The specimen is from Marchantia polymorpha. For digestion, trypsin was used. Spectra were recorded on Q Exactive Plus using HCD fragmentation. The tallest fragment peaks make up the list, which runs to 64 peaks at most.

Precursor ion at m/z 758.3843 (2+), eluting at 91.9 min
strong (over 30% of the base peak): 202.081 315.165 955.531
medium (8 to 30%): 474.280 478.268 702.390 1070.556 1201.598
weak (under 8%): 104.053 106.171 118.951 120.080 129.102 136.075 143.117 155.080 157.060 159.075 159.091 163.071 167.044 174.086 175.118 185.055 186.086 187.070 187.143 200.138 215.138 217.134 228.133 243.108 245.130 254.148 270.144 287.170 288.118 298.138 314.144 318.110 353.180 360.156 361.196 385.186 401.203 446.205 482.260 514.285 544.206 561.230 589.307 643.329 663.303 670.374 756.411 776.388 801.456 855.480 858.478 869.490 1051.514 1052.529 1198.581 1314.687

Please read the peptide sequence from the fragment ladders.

The precursor appears at m/z 758.3843 with charge 2+; its neutral mass is 1514.754 Da.

The y series is read from the C-terminus and starts from water plus a proton (19.018):
y1 175.118: +156.100 = R
y2 361.196: +186.078 = W
y3 474.280: +113.084 = L/I
y4 589.307: +115.027 = D
y5 702.390: +113.083 = L/I
y6 801.456: +99.066 = V
y7 858.478: +57.022 = G
y8 955.531: +97.053 = P
y9 1070.556: +115.025 = D
y10 1201.598: +131.042 = M
y11 1314.687: +113.089 = L/I
From the last y ion to the whole peptide (MH+): 201.07 = a mass that would fit N + S

b ladder (N-terminus first), start = proton (1.007):
b2 202.081: +201.074 = a mass that would fit N + S
b3 315.165: +113.084 = L/I
b4 446.205: +131.040 = M
b5 561.230: +115.025 = D

Together the steps give [gap 201.074]LMDPGVLDLWR, with each open stretch written as its mass. L = Leu or Ile.

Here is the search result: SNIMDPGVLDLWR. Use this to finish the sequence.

201.074 = SN (calculated 201.075)
Calculated mass 1514.755 Da; observed 1514.754 Da.

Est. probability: 99%
Annotated peaks: 955.531 (y(8)), 202.081 (b(2)), 315.165 (b(3)), 1201.598 (y(10)), 1070.556 (y(9)), 478.268 (y(8)²⁺), 702.390 (y(5)), 474.280 (y(3)), 287.170 (a(3)), 360.156 (int IMD), 858.478 (y(7)), 175.118 (y(1)), 589.307 (y(4)), 185.055 (b(2)-NH3), 1314.687 (y(11)), 104.053 (imm(M)), 174.086 (a(2)), 561.230 (b(5)), 361.196 (y(2)), 217.134 (int IM-CO), 446.205 (b(4)), 298.138 (b(3)-NH3), 245.130 (int IM), 200.138 (int NI-CO), 801.456 (y(6)), 482.260 (int PGVLD), 159.091 (imm(W)), 228.133 (int NI), 155.080 (int PG), 254.148 (int PGV), 544.206 (b(5)-NH3)